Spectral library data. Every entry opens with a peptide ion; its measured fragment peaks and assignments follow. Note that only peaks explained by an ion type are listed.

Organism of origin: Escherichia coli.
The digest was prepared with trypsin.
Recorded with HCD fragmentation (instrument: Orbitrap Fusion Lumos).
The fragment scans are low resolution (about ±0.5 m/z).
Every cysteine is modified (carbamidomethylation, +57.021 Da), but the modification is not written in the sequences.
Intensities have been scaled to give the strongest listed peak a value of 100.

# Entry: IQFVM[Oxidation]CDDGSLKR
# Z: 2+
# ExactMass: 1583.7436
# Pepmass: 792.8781
peak_mz      Int.         label
--------------------------------------
120.09       14.9         F immonium
157.13       39.2         y1-H2O
175.18       82.5         y1
214.12       15.8         a2
225.22       27.0         b2-NH3
242.21       100.0        b2
286.17       24.7         y2-NH3
389.22       40.2         b3
549.41       20.4         y9++
560.36       64.8         y5
561.33       15.7         y5 M+1
675.40       37.5         y6
790.49       16.8         y7
950.44       41.7         y8
951.38       17.6         y8 M+1
1097.51      28.3         y9
1098.57      14.4         y9 M+1
$$$$
Conf.: 99%

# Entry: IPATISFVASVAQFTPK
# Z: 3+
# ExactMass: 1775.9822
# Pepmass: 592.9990
peak_mz      Int.         label
--------------------------------------
120.13       92.6         F immonium
147.12       35.0         y1
226.17       45.4         y2-H2O
244.16       80.0         y2
345.24       54.3         y3
383.20       34.6         b4
492.27       42.1         y4
494.23       39.9         b10++
496.34       32.8         b5
691.33       100.0        y6
692.32       44.7         y6 M+1
730.40       47.5         b7
829.43       38.4         b8
877.42       48.0         y8
948.46       36.1         y9
$$$$
Conf.: 98%